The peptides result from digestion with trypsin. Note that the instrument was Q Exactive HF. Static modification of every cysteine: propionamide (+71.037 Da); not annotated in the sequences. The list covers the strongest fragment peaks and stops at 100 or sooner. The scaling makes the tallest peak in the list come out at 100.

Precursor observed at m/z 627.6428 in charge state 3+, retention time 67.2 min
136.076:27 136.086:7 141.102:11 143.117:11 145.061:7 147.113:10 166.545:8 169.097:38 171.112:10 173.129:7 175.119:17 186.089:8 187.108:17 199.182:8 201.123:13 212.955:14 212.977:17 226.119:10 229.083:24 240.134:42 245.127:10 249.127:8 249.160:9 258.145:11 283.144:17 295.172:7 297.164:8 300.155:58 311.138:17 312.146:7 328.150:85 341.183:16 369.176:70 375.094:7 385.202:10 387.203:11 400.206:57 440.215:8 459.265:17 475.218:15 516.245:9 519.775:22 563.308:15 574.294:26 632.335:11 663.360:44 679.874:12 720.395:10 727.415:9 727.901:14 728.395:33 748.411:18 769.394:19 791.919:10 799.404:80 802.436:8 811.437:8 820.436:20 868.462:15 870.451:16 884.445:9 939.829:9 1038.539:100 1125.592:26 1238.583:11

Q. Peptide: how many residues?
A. Its length is 18 residues.

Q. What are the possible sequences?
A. (+42.01)-ADVFPAAEPAAPQDVANR - firm

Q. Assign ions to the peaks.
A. internal-PA-CO 141.102; internal-VA-CO 143.117; internal-PA 169.097; internal-VA 171.112; y1 175.119; internal-AN 186.089; internal-PQ 226.119; b2 229.083; internal-PAA 240.134; internal-FP 245.127; a3 300.155; b3 328.150; internal-PAAE 369.176; internal-FPAA 387.203; y7 2+ 400.206; internal-PQDV 440.215; y4 459.265; b4 475.218; y10 2+ 519.775; y5 574.294; y7 799.404; y8 870.451; y17 2+ 884.445; y10 1038.539